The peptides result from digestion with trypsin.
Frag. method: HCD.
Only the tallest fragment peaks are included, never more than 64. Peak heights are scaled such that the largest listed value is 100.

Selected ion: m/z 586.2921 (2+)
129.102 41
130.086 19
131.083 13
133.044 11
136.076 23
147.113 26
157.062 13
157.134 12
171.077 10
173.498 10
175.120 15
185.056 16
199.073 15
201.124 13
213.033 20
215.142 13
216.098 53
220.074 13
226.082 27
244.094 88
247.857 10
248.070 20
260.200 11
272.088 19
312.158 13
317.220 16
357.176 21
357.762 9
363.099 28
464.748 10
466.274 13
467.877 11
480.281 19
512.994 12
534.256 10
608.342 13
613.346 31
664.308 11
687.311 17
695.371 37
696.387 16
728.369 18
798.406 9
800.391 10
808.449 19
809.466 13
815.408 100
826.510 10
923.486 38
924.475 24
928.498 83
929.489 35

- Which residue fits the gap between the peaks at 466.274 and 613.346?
  It works out to 147.072, which fits phenylalanine (F) (residue mass 147.068).

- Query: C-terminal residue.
  The residue is lysine (K).

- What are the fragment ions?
  147.11 → y1
466.27 → y3
613.35 → y4
728.37 → y5
815.41 → y6
928.50 → y7
464.75 → y7^2
244.09 → b2
357.18 → b3
129.10 → y1-18
130.09 → y1-17
226.08 → b2-18
216.10 → a2
201.12 → int LS
136.08 → immonium Y

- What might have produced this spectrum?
  * NELSDFYRK 0.99
Likely interfering peptide: SC[Carbamidomethyl]DISQYGIK (2+), giving b2 248.07, y3 317.22, b3 363.10, y4 480.28, y5 608.34, y6 695.37, y8 923.49